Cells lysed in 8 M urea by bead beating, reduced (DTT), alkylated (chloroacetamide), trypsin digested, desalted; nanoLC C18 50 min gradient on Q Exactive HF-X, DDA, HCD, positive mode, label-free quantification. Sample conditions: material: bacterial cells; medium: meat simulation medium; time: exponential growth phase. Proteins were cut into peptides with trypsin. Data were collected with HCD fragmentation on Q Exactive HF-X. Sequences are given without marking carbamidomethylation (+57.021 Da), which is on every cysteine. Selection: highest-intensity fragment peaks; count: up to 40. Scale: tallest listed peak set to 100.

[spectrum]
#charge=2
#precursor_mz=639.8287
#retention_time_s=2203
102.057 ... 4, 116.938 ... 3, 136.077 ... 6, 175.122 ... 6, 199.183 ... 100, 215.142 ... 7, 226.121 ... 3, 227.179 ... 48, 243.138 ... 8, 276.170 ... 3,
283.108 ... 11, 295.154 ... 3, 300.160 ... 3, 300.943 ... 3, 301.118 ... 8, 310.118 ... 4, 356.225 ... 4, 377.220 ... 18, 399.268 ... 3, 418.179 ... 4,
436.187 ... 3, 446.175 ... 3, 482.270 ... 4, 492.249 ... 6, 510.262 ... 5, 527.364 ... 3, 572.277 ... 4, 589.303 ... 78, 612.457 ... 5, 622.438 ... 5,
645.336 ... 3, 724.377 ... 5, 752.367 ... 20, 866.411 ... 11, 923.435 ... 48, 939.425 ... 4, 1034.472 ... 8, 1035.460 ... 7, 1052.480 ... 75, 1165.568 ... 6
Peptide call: LLEGNYPDTTR
Posterior probability: 0.99
Mods: none | Calculated mass: 1277.6252 Da | Precursor mass error: +13.8 ppm | Explained intensity: 90% | Bond coverage: 10 of 10 | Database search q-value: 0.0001 | Measured neutral mass: 1277.643 Da
Matched peaks:
m/z 175.122: y(1)
m/z 276.170: y(2)
m/z 377.220: y(3)
m/z 492.249: y(4)
m/z 589.303: y(5)
m/z 295.154: y(5)++
m/z 752.367: y(6)
m/z 866.411: y(7)
m/z 923.435: y(8)
m/z 1052.480: y(9)
m/z 1165.568: y(10)
m/z 227.179: b(2)
m/z 356.225: b(3)
m/z 572.277: y(5)-NH3
m/z 1034.472: y(9)-H2O
m/z 1035.460: y(9)-NH3
m/z 510.262: b(5)-NH3
m/z 199.183: a(2)
m/z 215.142: int. LE-CO
m/z 243.138: int. LE
m/z 283.108: int. EGN-H2O
m/z 300.160: int. LEG
m/z 301.118: int. EGN
m/z 102.057: E immonium
m/z 136.077: Y immonium